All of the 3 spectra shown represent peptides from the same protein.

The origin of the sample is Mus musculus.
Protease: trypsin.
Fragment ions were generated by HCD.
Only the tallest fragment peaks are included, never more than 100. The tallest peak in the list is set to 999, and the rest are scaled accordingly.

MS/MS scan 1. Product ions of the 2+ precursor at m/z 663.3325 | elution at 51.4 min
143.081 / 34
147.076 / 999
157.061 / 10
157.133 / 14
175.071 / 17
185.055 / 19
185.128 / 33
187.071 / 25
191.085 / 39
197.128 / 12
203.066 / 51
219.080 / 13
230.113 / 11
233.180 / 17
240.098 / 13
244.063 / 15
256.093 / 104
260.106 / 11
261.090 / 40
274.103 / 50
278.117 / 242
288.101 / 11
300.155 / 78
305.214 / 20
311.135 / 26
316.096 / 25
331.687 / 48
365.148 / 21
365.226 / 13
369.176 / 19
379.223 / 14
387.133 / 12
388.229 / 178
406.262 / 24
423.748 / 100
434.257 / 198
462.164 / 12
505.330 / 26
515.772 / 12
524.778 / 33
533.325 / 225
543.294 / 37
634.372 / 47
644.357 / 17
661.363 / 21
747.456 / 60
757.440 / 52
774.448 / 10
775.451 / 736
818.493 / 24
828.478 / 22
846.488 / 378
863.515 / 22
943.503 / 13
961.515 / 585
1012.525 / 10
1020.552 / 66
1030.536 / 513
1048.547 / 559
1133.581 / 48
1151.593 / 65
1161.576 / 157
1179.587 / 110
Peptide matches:
#1 [+304.2071]-EVELADSMQ: very high, 99%
Fragment ions:
- y1, 147.076
- LA-CO internal, 157.133
- DS-CO internal, 175.071
- DS-H2O internal, 185.055
- LA internal, 185.128
- AD internal, 187.071
- SM-CO internal, 191.085
- DS internal, 203.066
- SM internal, 219.080
- ADS-H2O internal, 256.093
- y2-H2O, 260.106
- y2-NH3, 261.090
- ADS internal, 274.103
- y2, 278.117
- LAD internal, 300.155
- whole tag, 305.214
- y3, 365.148
- a1, 406.262
- b1, 434.257
- y4-H2O, 462.164
- a2, 505.330
- b2, 533.325
- a3, 634.372
- b3-H2O, 644.357
- a4, 747.456
- b4-H2O, 757.440
- b4, 775.451
- a5, 818.493
- b5-H2O, 828.478
- b5, 846.488
- b6-H2O, 943.503
- b6, 961.515
- a7, 1020.552
- b7-H2O, 1030.536
- b7, 1048.547
- a8, 1151.593
- b8-H2O, 1161.576
- b8, 1179.587

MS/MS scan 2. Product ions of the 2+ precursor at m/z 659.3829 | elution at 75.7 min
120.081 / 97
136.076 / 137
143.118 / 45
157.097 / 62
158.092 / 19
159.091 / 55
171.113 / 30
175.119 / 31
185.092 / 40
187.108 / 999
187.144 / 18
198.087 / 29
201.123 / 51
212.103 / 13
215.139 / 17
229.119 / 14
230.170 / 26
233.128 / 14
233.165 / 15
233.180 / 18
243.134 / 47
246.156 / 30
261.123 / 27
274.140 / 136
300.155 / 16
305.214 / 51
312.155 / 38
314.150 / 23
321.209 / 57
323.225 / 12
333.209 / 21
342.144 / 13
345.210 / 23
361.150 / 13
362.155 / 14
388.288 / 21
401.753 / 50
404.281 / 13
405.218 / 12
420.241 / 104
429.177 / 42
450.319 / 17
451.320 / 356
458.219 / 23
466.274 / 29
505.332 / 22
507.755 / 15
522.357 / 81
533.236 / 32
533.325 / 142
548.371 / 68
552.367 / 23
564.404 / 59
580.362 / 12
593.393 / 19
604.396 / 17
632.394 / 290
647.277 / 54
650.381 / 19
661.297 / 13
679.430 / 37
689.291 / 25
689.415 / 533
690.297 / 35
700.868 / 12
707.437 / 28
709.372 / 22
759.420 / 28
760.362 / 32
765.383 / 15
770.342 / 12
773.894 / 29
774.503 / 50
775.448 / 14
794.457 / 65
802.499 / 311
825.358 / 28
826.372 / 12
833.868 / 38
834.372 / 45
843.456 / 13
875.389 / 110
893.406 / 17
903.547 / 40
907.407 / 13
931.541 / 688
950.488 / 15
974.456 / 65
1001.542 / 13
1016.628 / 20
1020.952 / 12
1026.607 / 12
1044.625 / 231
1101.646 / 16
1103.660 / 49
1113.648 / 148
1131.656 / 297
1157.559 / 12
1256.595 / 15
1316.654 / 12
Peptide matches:
#1 [+304.2071]-DLVGLELSPA: very high, 99%
Fragment ions:
- GL-CO internal, 143.118
- VG internal, 157.097
- GL internal, 171.113
- SP internal, 185.092
- y2, 187.108
- LS internal, 201.123
- LE-CO internal, 215.139
- LE internal, 243.134
- y3, 274.140
- GLE internal, 300.155
- whole tag, 305.214
- b1, 420.241
- a2, 505.332
- b2, 533.325
- a3, 604.396
- b3, 632.394
- precursor-H2O²⁺, 650.381
- b4, 689.415
- a5, 774.503
- b5, 802.499
- a6, 903.547
- b6, 931.541
- a7, 1016.628
- b7-H2O, 1026.607
- b7, 1044.625
- a8, 1103.660
- b8-H2O, 1113.648
- b8, 1131.656

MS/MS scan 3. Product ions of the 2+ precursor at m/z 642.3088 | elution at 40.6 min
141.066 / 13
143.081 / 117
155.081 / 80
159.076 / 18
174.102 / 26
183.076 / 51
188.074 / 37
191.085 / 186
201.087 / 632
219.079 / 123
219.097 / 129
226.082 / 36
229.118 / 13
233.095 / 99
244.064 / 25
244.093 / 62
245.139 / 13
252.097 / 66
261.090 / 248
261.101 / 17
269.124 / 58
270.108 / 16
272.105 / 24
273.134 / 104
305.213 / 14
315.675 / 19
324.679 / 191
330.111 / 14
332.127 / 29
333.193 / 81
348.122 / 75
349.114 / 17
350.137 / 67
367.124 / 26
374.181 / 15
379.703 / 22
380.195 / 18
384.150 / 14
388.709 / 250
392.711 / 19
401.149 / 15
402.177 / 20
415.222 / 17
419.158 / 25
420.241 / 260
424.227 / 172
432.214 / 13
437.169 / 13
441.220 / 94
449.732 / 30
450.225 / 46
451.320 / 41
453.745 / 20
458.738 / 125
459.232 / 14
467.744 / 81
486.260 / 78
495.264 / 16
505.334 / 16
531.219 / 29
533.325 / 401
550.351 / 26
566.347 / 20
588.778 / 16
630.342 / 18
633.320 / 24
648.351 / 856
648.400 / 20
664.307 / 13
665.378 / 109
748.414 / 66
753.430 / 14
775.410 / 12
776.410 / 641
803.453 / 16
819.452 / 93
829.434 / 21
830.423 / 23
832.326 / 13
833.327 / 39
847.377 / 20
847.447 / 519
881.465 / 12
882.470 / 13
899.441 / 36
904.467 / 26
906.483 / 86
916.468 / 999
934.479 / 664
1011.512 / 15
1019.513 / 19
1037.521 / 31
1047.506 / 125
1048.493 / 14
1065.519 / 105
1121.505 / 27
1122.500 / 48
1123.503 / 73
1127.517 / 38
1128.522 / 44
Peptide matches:
#1 [+304.2071]-DLDQASMEA: very high, 99%
Fragment ions:
- AS-H2O internal, 141.066
- AS internal, 159.076
- SM-CO internal, 191.085
- y2-H2O, 201.087
- SM internal, 219.079
- y2, 219.097
- LD internal, 229.118
- ME-CO internal, 233.095
- DQ internal, 244.093
- ME internal, 261.090
- whole tag, 305.213
- SME-H2O internal, 330.111
- y3-H2O, 332.127
- SME internal, 348.122
- y3, 350.137
- y4-H2O, 419.158
- b1, 420.241
- y4, 437.169
- a2, 505.334
- b2, 533.325
- b3-H2O, 630.342
- b3, 648.351
- a4, 748.414
- b4, 776.410
- a5, 819.452
- b5-H2O, 829.434
- b5-NH3, 830.423
- b5, 847.447
- a6, 906.483
- b6-H2O, 916.468
- b6, 934.479
- a7, 1037.521
- b7-H2O, 1047.506
- b7-NH3, 1048.493
- b7, 1065.519

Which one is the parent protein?
Neurofibromin (Nf1, Q04690).